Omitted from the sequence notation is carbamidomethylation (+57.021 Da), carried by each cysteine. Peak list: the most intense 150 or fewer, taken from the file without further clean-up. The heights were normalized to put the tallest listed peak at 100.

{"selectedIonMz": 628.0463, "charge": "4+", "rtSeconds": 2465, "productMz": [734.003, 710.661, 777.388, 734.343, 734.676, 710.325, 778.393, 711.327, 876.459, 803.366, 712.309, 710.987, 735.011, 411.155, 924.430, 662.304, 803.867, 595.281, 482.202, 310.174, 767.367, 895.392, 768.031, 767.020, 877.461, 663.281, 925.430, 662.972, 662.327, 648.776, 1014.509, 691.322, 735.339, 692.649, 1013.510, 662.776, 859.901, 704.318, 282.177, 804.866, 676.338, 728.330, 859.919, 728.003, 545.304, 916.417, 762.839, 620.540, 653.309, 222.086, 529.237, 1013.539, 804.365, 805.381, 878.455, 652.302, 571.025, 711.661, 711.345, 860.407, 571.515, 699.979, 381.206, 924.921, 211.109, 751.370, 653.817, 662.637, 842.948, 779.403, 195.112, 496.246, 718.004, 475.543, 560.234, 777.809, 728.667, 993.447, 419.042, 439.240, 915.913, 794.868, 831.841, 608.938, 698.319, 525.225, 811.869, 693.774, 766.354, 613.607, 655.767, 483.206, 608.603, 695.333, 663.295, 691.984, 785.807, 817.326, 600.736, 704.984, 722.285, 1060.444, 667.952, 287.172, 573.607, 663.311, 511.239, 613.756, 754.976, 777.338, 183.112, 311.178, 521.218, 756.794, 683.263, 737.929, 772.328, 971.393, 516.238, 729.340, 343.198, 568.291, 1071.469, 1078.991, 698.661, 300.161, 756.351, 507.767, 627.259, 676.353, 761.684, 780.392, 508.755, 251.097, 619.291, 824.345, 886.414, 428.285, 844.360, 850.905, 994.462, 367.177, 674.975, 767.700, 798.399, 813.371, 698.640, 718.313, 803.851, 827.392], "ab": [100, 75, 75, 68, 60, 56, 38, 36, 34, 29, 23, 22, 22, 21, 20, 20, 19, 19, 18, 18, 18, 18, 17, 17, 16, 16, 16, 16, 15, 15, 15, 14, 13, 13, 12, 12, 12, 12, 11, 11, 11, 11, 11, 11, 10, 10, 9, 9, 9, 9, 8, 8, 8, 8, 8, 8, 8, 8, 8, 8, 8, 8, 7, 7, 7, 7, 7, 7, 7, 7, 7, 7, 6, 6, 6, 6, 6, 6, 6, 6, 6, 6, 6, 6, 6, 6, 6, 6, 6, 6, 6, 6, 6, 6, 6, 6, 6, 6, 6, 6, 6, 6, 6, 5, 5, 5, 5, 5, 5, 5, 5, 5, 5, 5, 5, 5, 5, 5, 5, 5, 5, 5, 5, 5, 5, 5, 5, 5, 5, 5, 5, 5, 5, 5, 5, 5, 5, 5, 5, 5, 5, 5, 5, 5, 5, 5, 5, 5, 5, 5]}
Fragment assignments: 545.304 [y4] | 676.338 [y5 +M] | 777.388 [y6 +T] | 876.459 [y7 +V] | 1013.510 [y8 +H] | 653.309 [y10++ +YE] | 803.366 [y13++ +GQD] | 859.919 [y14++ +L] | 573.607 [y14+++] | 924.430 [y15++ +E] | 662.304 [y16+++ +H] | 691.322 [y17+++ +S] | 710.325 [y18+++ +G] | 734.003 [y19+++ +A] | 767.020 [y20+++ +V] | 211.109 [b2 +(pyro)-EV] | 310.174 [b3 +V] | 381.206 [b4 +A] | 662.327 [b7 +GSH] | 766.354 [y12-NH3++] | 794.868 [y13-NH3++] | 850.905 [y14-H2O++] | 915.913 [y15-NH3++] | 183.112 [a2] | 282.177 [a3] | 529.237 [internal YEHV] | 311.178 [b3 isotope] | 662.637 [y16+++ isotope] | 662.972 [y16+++ 2nd isotope] | 663.311 [y16+++ 3rd isotope] | 710.661 [y18+++ isotope] | 734.343 [y19+++ isotope] | 734.676 [y19+++ 2nd isotope] | 735.011 [y19+++ 3rd isotope] | 778.393 [y6 isotope] | 779.403 [y6 2nd isotope] | 803.867 [y13++ isotope] | 804.365 [y13++ 2nd isotope] | 804.866 [y13++ 3rd isotope] | 877.461 [y7 isotope] | 916.417 [y15-NH3++ isotope] | 1014.509 [y8 isotope]
What it could be:
  (pyro)-EVVAGSHELGQDYEHVTMLQER (65%)
Observed mass: 2508.156 Da

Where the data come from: Origin (species): Homo sapiens. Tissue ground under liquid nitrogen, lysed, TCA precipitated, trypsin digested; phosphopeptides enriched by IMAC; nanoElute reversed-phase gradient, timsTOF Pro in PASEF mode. Conditions of this sample: material: esophagogastric junction tissue. Digest: trypsin.